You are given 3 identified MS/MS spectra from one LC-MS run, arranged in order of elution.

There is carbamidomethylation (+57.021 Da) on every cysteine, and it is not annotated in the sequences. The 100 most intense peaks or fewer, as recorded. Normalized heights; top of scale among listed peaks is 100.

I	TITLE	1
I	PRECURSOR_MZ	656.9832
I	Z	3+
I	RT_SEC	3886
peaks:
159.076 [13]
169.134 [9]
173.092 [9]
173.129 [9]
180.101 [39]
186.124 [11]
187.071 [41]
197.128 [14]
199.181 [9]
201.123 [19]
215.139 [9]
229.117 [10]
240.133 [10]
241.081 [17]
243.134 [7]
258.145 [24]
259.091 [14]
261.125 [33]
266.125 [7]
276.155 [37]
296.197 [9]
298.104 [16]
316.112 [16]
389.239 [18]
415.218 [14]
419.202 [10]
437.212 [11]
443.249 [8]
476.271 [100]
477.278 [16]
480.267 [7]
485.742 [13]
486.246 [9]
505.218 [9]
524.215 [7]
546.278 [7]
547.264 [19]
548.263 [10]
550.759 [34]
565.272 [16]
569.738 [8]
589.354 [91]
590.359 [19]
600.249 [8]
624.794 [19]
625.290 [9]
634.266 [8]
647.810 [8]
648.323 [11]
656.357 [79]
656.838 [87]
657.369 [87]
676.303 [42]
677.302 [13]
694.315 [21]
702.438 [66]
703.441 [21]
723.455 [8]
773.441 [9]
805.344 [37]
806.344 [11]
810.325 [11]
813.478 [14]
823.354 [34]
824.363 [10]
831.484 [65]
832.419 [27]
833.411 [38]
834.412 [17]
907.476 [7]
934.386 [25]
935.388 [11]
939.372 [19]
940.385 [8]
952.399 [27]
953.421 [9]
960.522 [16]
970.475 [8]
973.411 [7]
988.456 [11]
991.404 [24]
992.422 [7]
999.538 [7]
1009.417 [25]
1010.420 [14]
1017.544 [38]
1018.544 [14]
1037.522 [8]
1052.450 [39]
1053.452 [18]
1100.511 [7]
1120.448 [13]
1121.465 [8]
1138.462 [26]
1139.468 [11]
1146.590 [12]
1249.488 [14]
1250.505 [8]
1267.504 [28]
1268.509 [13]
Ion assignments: [(159.076, "int EG-CO"), (173.092, "a2"), (173.129, "int IS-CO"), (187.071, "int EG"), (201.123, "int IS"), (215.139, "int EL-CO"), (241.081, "int EE-H2O"), (243.134, "int EL"), (258.145, "y2-H2O"), (259.091, "int EE"), (266.125, "int HQ"), (276.155, "y2"), (298.104, "int EEG-H2O"), (316.112, "int EEG"), (389.239, "y3"), (419.202, "b4-H2O"), (437.212, "b4"), (443.249, "int ELIS"), (476.271, "y4"), (477.278, "y4 iso1"), (505.218, "b9++"), (547.264, "b5-H2O"), (548.263, "b5-H2O iso1"), (565.272, "b5"), (569.738, "b10++"), (589.354, "y5"), (590.359, "y5 iso1"), (676.303, "b6-H2O"), (677.302, "b6-H2O iso1"), (694.315, "b6"), (702.438, "y6"), (703.441, "y6 iso1"), (805.344, "b7-H2O"), (806.344, "b7-H2O iso1"), (813.478, "y7-H2O"), (823.354, "b7"), (824.363, "b7 iso1"), (831.484, "y7"), (934.386, "b8-H2O"), (935.388, "b8-H2O iso1"), (952.399, "b8"), (960.522, "y8"), (991.404, "b9-H2O"), (999.538, "y9-H2O"), (1009.417, "b9"), (1010.420, "b9 iso1"), (1017.544, "y9"), (1018.544, "y9 iso1"), (1120.448, "b10-H2O"), (1138.462, "b10"), (1139.468, "b10 iso1"), (1146.590, "y10"), (1249.488, "b11-H2O"), (1267.504, "b11"), (1268.509, "b11 iso1")]
Potential peptides:
  EAVHQEEEGEELISIEK 99%
Mass error: -2.3 ppm
Backbone bonds with an ion: 12 of 16
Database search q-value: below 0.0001
Order taken from the database: E1-H4, E16-K17

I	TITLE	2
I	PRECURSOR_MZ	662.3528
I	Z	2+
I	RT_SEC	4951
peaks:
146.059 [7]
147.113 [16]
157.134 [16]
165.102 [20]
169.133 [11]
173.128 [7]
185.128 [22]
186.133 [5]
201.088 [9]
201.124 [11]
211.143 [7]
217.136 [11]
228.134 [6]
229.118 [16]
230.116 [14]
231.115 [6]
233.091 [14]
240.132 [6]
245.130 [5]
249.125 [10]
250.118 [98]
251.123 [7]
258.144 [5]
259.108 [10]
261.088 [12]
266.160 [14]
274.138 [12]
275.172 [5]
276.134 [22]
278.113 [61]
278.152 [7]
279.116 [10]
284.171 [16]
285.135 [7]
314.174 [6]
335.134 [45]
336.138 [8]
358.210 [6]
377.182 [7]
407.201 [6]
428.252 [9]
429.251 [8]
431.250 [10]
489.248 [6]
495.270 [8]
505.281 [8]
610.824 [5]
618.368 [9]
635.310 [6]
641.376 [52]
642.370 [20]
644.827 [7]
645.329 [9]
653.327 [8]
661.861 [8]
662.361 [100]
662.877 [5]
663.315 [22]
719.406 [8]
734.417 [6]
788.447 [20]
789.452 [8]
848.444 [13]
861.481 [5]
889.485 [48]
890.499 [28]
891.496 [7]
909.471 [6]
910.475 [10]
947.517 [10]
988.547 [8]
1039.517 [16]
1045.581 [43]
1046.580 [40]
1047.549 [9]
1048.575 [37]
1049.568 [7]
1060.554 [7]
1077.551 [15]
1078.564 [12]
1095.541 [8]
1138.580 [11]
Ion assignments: [(147.113, "y1"), (259.108, "b2-NH3"), (276.134, "b2"), (278.152, "y2"), (377.182, "b3"), (505.281, "y4"), (618.368, "y5"), (719.406, "y6"), (848.444, "y7"), (947.517, "y8"), (1048.575, "y9")]
Potential peptides:
  FQTVETINLMK 90%
Mass error: +0.5 ppm
Backbone bonds with an ion: 8 of 10
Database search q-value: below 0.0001
Order taken from the database: F1-Q2, N8-L9
Probable co-eluting peptide: NYGVTFPIFHK, 2+, precursor 661.85. Ions: b2 278.113, y2 284.171, b3 335.134, y5 641.376, y6 788.447, b9 1039.517, y9 1045.581

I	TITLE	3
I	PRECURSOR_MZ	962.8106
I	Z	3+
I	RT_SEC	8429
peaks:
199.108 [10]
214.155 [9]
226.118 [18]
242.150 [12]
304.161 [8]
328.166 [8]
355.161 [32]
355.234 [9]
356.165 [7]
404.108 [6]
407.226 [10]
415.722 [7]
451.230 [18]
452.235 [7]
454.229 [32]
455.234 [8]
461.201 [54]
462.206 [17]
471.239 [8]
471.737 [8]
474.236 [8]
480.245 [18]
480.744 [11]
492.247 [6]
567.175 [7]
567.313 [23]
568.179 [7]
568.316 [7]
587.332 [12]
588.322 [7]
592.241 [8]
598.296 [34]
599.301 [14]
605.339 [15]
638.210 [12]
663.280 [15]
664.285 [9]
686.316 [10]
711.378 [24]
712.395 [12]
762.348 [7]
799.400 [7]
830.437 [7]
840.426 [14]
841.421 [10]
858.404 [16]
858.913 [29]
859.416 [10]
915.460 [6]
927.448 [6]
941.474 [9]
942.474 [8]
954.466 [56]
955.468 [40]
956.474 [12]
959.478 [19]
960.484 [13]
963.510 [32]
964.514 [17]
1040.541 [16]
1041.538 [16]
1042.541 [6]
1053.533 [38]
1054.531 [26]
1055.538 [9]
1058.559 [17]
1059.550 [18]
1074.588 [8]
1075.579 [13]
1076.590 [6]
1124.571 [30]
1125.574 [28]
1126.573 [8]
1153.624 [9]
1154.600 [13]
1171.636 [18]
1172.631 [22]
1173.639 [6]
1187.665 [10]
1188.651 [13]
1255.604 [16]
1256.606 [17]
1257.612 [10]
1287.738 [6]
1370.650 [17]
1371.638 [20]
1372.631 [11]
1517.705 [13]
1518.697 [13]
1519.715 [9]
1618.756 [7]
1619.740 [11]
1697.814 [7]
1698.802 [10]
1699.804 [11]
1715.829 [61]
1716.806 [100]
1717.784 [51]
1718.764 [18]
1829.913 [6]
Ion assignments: [(199.108, "int PT"), (214.155, "a2"), (226.118, "y3++"), (242.150, "b2"), (304.161, "y2"), (355.161, "int PQE"), (355.234, "b3"), (356.165, "int PQE iso1"), (451.230, "y3"), (452.235, "y3 iso1"), (454.229, "int PQEV"), (455.234, "int PQEV iso1"), (461.201, "int PTFD"), (462.206, "int PTFD iso1"), (567.313, "int PQEVI"), (568.316, "int PQEVI iso1"), (592.241, "int PTFDM"), (598.296, "y4"), (599.301, "y4 iso1"), (605.339, "b5"), (663.280, "int PTFDMA"), (664.285, "int PTFDMA iso1"), (711.378, "y5"), (830.437, "b7"), (840.426, "y6"), (858.404, "y14++"), (858.913, "y14++ iso1"), (859.416, "y14++ iso2"), (941.474, "b8-H2O"), (942.474, "b8-H2O iso1"), (954.466, "y7"), (955.468, "y7 iso1"), (956.474, "y7 iso2"), (959.478, "b8"), (960.484, "b8 iso1"), (1040.541, "b9-H2O"), (1041.538, "b9-H2O iso1"), (1042.541, "b9-H2O iso2"), (1053.533, "y8"), (1054.531, "y8 iso1"), (1055.538, "y8 iso2"), (1058.559, "b9"), (1124.571, "y9"), (1125.574, "y9 iso1"), (1126.573, "y9 iso2"), (1153.624, "b10-H2O"), (1154.600, "b10-NH3"), (1171.636, "b10"), (1172.631, "b10 iso1"), (1173.639, "b10 iso2"), (1255.604, "y10"), (1256.606, "y10 iso1"), (1257.612, "y10 iso2"), (1370.650, "y11"), (1517.705, "y12"), (1518.697, "y12 iso1"), (1618.756, "y13"), (1697.814, "y14-H2O"), (1698.802, "y14-NH3"), (1699.804, "y14-NH3 iso1"), (1715.829, "y14")]
Potential peptides:
  QLISYPQEVIPTFDMAVNEIFFER 99%
Mass error: -7.3 ppm
Backbone bonds with an ion: 19 of 23
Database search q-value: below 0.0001
Order taken from the database: Q1-L2, S4-Y5, P6-Q7, E23-R24

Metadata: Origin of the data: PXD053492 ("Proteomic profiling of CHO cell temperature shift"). Source species: Cricetulus griseus. Conditions of this sample: strain: CHO-K1 (monoclonal antibody producing); material: cells; medium: SFM-II; treatment: 37 °C (no shift). Digestion of the proteins employed trypsin. Spectra were acquired by HCD fragmentation; the instrument was Orbitrap Eclipse.